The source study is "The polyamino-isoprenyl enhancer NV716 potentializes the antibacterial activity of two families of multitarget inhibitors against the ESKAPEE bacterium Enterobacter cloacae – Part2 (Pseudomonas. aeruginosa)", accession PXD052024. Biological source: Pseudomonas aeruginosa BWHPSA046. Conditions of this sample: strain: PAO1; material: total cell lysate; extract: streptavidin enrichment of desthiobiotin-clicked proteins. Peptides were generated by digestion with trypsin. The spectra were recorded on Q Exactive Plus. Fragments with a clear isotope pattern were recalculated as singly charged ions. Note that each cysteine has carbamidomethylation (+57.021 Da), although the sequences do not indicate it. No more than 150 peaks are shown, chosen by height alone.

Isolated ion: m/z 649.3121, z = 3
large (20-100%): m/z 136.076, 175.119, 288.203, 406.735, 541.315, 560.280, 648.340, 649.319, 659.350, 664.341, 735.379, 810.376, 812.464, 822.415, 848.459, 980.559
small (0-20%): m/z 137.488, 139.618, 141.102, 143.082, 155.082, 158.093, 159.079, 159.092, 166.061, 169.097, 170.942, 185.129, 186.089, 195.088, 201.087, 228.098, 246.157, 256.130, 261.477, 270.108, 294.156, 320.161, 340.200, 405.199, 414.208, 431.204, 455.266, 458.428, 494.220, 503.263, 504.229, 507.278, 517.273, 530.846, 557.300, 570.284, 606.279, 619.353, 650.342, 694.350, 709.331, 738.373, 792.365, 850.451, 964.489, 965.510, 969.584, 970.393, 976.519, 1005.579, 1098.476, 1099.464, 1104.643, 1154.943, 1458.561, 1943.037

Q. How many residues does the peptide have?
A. Peptide length = 17 residues.

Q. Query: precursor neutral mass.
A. Neutral mass: 1944.914 Da; formula: (m/z − 1.00728) × 3.

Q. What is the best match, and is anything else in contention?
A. LGQHASDTCQLAFNDLR
Chance of being right: 0.99

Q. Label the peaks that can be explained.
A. 735.379 [y(6)+]; 664.341 [y(5)+]; 288.203 [y(2)+]; 848.459 [y(7)+]; 810.376 [b(8)+]; 175.119 [y(1)+]; 976.519 [y(8)+]; 517.273 [y(4)+]; 158.093 [y(1)-NH3+]; 709.331 [b(7)+]; 606.279 [b(11)++]; 792.365 [b(8)-H2O+]

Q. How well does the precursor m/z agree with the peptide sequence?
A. The mass error is +1.7 ppm, as the calculated m/z is 649.3110.

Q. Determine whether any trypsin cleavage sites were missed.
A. None.